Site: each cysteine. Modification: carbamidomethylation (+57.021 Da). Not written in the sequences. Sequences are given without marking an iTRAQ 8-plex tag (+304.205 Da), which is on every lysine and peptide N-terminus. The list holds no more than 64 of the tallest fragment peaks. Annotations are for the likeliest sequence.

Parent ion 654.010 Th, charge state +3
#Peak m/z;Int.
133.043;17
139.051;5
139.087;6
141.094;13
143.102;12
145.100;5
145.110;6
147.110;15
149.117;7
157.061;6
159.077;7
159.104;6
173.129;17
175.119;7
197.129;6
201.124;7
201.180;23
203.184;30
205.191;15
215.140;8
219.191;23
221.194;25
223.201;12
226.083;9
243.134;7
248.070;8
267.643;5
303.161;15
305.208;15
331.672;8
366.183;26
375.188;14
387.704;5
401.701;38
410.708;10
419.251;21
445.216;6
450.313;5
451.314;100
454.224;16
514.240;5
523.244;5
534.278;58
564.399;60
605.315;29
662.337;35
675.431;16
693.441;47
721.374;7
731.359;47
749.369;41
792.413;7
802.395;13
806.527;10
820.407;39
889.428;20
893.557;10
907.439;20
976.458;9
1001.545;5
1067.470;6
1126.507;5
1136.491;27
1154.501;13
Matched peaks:
  451.31 y1
  564.40 y2
  534.28 b2
  693.44 y3
  731.36 b5-H2O
  749.37 b5
  820.41 b6
  662.34 b4
  605.32 b3
  1136.49 b9-H2O
  419.25 b1
  889.43 b7-H2O
  907.44 b7
  173.13 internal SI-CO
  133.04 imm. C(cam)
  675.43 y3-H2O
  802.40 b6-H2O
  1154.50 b9
  806.53 y4
  893.56 y5
  215.14 internal IE-CO
  248.07 internal SC
  792.41 a6
  721.37 a5
  243.13 internal IE
  201.12 internal SI
  159.08 internal SA
  1067.47 b8
  1126.51 a9
Call: NDAGSASCSIELK (99%)
Mods: only the fixed ones
Chemical formula: C67[13C]14H138N22[15N]2O29S
Explained intensity: 63%
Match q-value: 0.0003
Protein: Titin (A0A480SN35)
Residues: 405-417
Protein's organism: Sus scrofa
Observed mass: 1959.008 Da

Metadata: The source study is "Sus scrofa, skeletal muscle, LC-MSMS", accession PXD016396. organism=Sus scrofa domesticus. Sample conditions: run type: fraction series; strain: Duroc x Landrace x Large White crossbred; material: longissimus dorsi skeletal muscle; multiplexed diets: control (1.31% lysine), lysine deficiency (0.83% lysine), lysine rescue, pooled reference; fraction: 8. The peptides come from proteins digested with trypsin. The fragmentation method was HCD, and the measurements were made on Orbitrap Fusion.